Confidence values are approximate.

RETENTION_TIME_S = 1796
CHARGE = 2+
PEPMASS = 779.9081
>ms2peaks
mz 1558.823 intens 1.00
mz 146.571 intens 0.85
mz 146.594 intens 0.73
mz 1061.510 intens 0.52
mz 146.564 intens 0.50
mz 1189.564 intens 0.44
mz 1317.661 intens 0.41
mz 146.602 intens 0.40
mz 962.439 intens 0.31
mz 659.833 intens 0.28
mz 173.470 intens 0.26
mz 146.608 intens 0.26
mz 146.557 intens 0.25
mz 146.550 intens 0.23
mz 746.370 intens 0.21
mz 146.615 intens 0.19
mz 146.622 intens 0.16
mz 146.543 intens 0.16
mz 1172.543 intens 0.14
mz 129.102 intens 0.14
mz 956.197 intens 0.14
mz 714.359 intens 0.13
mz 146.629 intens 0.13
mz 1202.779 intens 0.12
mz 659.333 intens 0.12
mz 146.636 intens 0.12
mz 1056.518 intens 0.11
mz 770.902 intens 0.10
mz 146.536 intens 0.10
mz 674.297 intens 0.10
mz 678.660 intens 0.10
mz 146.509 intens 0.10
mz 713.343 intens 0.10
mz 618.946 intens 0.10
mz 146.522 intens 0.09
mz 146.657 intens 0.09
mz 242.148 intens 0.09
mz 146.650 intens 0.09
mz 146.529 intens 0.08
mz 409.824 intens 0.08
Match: LQKQVTDLEAERE, very likely
PTMs: none
Monoisotopic mass: 1557.7999 Da
Error: +1.2 ppm
Intensity explained: 26%
Cleavages seen: 5 of 12
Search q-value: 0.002
Organism: Homo sapiens
Measured neutral mass: 1557.802 Da
Fragment annotation:
242.148,b2
659.333,y11^2
714.359,y12-18^2
746.370,y6
770.902,precursor-18^2
962.439,y8
1061.510,y9
1172.543,y10-17
1189.564,y10
1317.661,y11

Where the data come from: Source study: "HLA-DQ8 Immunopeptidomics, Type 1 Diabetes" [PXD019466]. Species sampled: Homo sapiens. Recorded for this sample: material: B lymphoblastoid cells (EBV-transformed), HLA-DQ8 immunopurified peptides; extract: anti-HLA-DQ immunoaffinity, acid elution. No enzymatic digestion preceded the measurement of these peptides. Data acquired on Orbitrap Fusion.